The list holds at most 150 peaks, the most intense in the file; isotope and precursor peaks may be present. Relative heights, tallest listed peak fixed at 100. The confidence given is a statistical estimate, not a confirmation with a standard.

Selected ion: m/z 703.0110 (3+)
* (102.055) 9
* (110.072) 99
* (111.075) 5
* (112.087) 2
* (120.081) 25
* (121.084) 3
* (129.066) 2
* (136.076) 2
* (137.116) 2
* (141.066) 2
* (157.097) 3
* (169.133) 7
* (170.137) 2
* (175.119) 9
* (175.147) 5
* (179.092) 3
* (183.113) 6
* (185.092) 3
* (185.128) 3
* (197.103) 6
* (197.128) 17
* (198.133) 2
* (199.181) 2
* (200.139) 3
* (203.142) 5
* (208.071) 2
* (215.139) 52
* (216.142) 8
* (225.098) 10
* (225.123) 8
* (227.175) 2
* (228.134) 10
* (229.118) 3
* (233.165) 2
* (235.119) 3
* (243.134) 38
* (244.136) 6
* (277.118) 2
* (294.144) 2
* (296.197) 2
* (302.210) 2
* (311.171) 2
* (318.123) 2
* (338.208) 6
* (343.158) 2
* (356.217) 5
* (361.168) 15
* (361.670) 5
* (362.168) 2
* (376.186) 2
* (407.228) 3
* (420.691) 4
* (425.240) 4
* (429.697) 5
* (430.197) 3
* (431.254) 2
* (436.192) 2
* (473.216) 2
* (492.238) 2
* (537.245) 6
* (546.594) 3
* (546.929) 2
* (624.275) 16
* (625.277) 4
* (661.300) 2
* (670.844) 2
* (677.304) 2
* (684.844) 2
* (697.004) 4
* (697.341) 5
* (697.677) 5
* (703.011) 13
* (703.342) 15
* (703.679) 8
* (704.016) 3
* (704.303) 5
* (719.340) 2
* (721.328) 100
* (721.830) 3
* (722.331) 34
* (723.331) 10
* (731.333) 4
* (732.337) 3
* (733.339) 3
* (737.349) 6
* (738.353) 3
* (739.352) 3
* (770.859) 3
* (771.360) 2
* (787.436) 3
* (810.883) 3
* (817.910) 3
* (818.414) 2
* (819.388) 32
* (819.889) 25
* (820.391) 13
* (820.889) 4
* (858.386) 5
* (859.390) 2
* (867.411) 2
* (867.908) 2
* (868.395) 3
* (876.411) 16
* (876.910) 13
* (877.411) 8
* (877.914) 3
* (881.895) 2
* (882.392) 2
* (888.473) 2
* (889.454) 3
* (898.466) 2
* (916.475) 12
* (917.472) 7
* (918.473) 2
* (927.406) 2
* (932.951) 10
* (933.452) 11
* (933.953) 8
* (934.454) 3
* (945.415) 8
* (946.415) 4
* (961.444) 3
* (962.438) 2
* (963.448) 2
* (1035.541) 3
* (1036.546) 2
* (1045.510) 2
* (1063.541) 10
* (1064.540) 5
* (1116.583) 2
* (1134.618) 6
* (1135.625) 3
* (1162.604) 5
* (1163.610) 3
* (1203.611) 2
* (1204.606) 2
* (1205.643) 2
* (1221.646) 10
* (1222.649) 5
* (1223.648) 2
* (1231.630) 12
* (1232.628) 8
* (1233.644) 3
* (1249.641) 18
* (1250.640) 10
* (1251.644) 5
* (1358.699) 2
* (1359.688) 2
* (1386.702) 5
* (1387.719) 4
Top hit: ELLNPVVEFVSHPSTTC[+57.0215]R with a sodium ion in place of a proton (+21.982 Da); the site is not settled - fairly confident
Protein match: DNA-dependent protein kinase catalytic subunit (PRKDC, P78527) | Residues: 2453-2470 | Neutral mass: 2106.011 Da
Fragment ions:
mz,ion
102.055,a1
110.072,imm(H)
111.075,imm(H)+i
112.087,imm(R-17)
120.081,imm(F)
121.084,imm(F)+i
157.097,int(PS-28)
169.133,int(PV-28)
170.137,int(PV-28)+i
175.119,y1
185.092,int(PS)
197.103,int(SH-28)
197.128,int(PV)
198.133,int(PV)+i
199.181,int(LL-28)
200.139,int(LN-28)
215.139,a2
216.142,a2+i
225.098,int(SH)
225.123,b2-18
227.175,int(LL)
228.134,int(LN)
235.119,int(HP)
243.134,b2
244.136,b2+i
296.197,int(PVV)
311.171,int(NPV)
318.123,y2-17
338.208,b3-18
356.217,b3
361.168,y6^2
361.670,y6^2+i
362.168,y6^2+2i
420.691,y7-18^2
429.697,y7^2
430.197,y7^2+i
436.192,y3
473.216,y8^2
537.245,y4
624.275,y5
625.277,y5+i
684.844,b12-18^2
697.004,p-18^3
697.341,p-18^3+i
697.677,p-18^3+2i
703.011,p^3
703.342,p^3+i
703.679,p^3+2i
704.016,p^3+3i
721.328,y6
722.331,y6+i
723.331,y6+2i
770.859,y13^2
771.360,y13^2+i
819.388,y14^2
819.889,y14^2+i
820.391,y14^2+2i
820.889,y14^2+3i
858.386,y7
859.390,y7+i
867.411,y15-18^2
867.908,y15-18^2+i
876.411,y15^2
876.910,y15^2+i
877.411,y15^2+2i
877.914,y15^2+3i
888.473,a8
898.466,b8-18
916.475,b8
917.472,b8+i
918.473,b8+2i
927.406,y8-18
932.951,y16^2
933.452,y16^2+i
933.953,y16^2+2i
934.454,y16^2+3i
945.415,y8
946.415,y8+i
1035.541,a9
1036.546,a9+i
1063.541,b9
1064.540,b9+i
1134.618,a10
1135.625,a10+i
1162.604,b10
1163.610,b10+i
1221.646,a11
1222.649,a11+i
1223.648,a11+2i
1231.630,b11-18
1232.628,b11-18+i
1249.641,b11
1250.640,b11+i
1251.644,b11+2i
1358.699,a12
1386.702,b12

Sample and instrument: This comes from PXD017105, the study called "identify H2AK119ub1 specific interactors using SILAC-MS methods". Organism of origin: Homo sapiens. Sample conditions: strain: HEK293T; material: nuclear extract pull-down; extract: mononucleosome pull-down, in-gel digest; bait: H2AK119ub1 mononucleosome and unmodified H2A mononucleosome mixed. The digesting enzyme was trypsin. Instrument and fragmentation method: Q Exactive, HCD.